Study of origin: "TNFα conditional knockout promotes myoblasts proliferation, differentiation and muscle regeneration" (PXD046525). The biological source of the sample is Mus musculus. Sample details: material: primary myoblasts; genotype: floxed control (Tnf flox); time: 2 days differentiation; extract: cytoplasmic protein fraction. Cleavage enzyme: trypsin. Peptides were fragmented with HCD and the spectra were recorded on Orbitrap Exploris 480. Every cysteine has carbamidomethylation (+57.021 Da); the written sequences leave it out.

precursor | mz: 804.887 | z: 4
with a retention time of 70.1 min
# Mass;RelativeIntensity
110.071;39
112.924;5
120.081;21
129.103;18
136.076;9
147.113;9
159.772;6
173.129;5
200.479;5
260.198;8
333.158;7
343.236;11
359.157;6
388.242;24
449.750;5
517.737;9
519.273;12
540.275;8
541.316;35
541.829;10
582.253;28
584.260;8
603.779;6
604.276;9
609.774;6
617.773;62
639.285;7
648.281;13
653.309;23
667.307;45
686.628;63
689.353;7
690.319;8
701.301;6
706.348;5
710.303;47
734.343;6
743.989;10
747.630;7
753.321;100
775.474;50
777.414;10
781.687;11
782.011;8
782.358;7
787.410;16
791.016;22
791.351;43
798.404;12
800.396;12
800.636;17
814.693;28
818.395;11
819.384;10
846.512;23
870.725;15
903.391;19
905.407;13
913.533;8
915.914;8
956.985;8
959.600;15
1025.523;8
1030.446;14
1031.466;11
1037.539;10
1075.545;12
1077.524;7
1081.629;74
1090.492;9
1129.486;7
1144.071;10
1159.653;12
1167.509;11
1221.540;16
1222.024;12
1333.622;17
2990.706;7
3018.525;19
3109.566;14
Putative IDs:
#1 (-17.03)-QFRDEELEHHDTGLDHDAELAPAYALLK [90%]
Molecular formula: C142H210N38O48
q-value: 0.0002
Protein match: NADPH-dependent 3-demethoxyubiquinone 3-hydroxylase, mitochondrial (Coq7, P97478)
Location: 173-200
Taxon: Mus musculus
Peak labels: 753.32 [b19^3+] | 686.63 [b17^3+] | 775.47 [y7] | 710.30 [b11^2+] | 791.35 [b20^3+ M+1] | 110.07 [H immonium] | 814.69 [b21^3+] | 388.24 [y7^2+] | 846.51 [y8] | 791.02 [b20^3+] | 120.08 [F immonium] | 903.39 [b15^2+] | 129.10 [y1-H2O] | 800.64 [precursor-NH3^4+] | 1221.54 [b21^2+] | 959.60 [y9] | 870.73 [b23^3+] | 1030.45 [b8] | 648.28 [b16^3+] | 800.40 [precursor-H2O^4+] | 1167.51 [b9] | 147.11 [y1] | 136.08 [Y immonium] | 956.99 [y18^2+] | 260.20 [y2] | 1025.52 [y19^2+] | 584.26 [b9^2+] | 1129.49 [b19^2+] | 701.30 [b11-H2O^2+]